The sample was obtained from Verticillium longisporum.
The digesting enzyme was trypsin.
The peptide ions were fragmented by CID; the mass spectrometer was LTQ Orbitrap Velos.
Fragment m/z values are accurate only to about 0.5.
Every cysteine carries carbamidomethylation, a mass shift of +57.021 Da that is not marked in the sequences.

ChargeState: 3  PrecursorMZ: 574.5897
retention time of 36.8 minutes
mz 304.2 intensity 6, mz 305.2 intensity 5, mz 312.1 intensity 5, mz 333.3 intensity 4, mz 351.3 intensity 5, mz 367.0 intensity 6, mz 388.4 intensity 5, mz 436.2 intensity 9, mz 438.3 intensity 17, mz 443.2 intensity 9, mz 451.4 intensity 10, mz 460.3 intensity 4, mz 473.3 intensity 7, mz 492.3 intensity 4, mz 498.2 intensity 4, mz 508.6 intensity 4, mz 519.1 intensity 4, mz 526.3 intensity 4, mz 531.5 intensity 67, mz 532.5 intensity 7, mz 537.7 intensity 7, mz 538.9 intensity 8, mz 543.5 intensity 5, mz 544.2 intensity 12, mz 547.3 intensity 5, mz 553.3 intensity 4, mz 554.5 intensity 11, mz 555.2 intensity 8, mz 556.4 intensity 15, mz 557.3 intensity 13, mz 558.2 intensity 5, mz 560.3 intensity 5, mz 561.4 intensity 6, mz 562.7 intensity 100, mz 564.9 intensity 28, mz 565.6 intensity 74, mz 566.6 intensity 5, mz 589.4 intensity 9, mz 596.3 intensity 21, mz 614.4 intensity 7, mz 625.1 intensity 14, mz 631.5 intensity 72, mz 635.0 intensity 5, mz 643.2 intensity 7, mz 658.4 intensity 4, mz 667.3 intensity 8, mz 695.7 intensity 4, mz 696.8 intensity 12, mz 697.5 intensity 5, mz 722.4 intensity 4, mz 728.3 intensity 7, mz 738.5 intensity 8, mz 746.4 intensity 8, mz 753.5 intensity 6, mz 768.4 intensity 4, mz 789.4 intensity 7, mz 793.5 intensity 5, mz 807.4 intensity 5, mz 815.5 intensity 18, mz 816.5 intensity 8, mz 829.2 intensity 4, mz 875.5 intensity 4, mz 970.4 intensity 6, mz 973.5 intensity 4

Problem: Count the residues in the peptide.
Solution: It contains 14 residues.

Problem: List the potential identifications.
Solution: ETVMTVWHAACTCR
Reliability: 99%

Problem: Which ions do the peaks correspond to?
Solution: y3 = 436.2, y7(2+) = 438.3, b4-H2O = 443.2, y8(2+) = 531.5, b5-H2O = 544.2, y4 = 596.3, y10(2+) = 631.5, y5 = 667.3, y11(2+) = 696.8, y6 = 738.5, y7 = 875.5